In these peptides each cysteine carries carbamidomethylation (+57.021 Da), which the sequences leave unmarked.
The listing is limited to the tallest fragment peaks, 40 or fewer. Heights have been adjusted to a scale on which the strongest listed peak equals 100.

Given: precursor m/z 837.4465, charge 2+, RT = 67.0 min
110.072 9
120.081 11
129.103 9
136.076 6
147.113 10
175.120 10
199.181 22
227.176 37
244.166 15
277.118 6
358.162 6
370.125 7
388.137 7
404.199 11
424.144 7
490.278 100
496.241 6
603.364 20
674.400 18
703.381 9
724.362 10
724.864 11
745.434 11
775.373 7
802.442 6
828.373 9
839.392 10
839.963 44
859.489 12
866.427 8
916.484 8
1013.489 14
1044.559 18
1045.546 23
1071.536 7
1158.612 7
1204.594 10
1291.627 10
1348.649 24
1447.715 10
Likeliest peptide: LLVGSCGQNAALPAFR
Assignment confidence: firm
Other candidates: none
PTMs: only the fixed ones; Formula: C73H120N22O21S; Theoretical neutral mass: 1672.8719 Da; Error: +3.9 ppm; Share of listed intensity explained: 58%; Bonds covered: 11 of 15; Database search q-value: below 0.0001; Taxon: Homo sapiens; Measured neutral mass: 1672.878 Da; Cleavage: one end was not made by the enzyme
Peak annotations: y1 at 175.120, y4 at 490.278, y5 at 603.364, y6 at 674.400, y7 at 745.434, y8 at 859.489, y10 at 1044.559, y11 at 1204.594, y12 at 1291.627, y13 at 1348.649, y14 at 1447.715, y14^2+ at 724.362, b2 at 227.176, b11 at 1071.536, a2 at 199.181, immonium F at 120.081, y14^2+ 13C at 724.864

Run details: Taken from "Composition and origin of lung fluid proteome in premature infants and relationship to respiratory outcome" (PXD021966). The sample was sourced from Homo sapiens. Sample conditions: material: tracheal aspirate; clinical group: intubated premature infant with lung injury. Peptides were generated by digestion with trypsin. Spectra were recorded on Q Exactive using HCD fragmentation.